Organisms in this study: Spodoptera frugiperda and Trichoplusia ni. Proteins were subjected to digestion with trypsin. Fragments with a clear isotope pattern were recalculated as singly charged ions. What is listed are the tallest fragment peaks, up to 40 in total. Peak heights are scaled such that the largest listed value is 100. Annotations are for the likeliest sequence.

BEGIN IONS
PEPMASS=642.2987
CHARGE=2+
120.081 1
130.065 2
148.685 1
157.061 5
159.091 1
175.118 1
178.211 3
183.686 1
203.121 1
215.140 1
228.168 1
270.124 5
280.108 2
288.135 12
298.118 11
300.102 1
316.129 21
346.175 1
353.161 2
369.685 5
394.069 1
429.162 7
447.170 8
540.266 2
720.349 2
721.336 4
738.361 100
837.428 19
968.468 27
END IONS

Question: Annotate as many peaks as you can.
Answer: 120.081 imm F; 159.091 imm W; 175.118 y(1); 288.135 a(2); 298.118 b(2)-H2O; 316.129 b(2); 346.175 internal PTF; 369.685 y(6)(2+); 429.162 b(3)-H2O; 447.170 b(3); 720.349 y(6)-H2O; 721.336 y(6)-NH3; 738.361 y(6); 837.428 y(7); 968.468 y(8)

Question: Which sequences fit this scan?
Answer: EWMVPTFMSR (99%)

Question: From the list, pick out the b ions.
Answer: b2 and b3.

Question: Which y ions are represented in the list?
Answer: y1, y6, y7 and y8.